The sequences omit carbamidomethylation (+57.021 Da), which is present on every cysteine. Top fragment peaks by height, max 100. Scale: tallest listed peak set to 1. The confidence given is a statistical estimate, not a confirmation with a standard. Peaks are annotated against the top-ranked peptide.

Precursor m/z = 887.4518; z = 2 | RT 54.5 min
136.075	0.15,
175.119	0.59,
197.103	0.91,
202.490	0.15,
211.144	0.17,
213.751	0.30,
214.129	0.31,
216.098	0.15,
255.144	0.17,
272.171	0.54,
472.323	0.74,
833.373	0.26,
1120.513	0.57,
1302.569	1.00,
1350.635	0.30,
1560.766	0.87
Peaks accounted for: y1+ +R 175.119, y4+ +ILA 472.323, y10+ 1120.513, y12+ +MV 1350.635, y14+ +PI 1560.766, b2+ +GR 214.129, b12+ 1302.569, b2-NH3+ 197.103, PI internal 211.144
Sequences that fit: {"GRPIMVAACCADILAR": "90%"}
Modifications: only the fixed ones | Monoisotopic mass: 1772.8848 Da | Cleavages seen: 5 of 15 | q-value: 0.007 | Measured neutral mass: 1772.889 Da | Residues the ladder does not order: G1-R2, P3-I4, M5-V6, A7-D12, I13-A15

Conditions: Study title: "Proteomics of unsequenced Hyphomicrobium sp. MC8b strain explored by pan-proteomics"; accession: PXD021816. Source species: Hyphomicrobium sp. MC8b. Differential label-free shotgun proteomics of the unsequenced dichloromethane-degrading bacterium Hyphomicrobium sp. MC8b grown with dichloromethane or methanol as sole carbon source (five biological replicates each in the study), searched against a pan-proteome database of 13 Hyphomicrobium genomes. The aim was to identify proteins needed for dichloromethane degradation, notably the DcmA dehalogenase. Experimental condition: strain: MC8b; material: cells; medium: mineral minimal medium; time: exponential phase; genome: PRJEB40967. enzyme=trypsin. Acquisition instrument: Q Exactive HF.